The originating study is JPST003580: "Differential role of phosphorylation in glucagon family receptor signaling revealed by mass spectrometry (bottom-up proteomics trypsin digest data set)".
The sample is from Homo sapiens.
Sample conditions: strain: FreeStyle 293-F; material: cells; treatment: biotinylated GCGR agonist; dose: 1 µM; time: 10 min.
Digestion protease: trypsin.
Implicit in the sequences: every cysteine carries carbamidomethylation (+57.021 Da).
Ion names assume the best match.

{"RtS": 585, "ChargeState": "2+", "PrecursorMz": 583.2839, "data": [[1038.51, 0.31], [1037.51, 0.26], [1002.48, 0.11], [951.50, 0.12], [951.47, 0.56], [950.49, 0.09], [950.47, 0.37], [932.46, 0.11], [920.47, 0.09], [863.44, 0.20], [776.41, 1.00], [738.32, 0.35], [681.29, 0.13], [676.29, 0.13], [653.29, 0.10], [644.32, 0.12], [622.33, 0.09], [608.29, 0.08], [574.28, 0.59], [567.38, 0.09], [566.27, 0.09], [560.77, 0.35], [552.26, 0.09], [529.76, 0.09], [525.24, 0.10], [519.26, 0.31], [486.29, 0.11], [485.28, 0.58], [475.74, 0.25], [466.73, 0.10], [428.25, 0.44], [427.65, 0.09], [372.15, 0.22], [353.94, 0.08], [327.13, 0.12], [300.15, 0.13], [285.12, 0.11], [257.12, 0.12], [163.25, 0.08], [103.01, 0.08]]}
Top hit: unidentified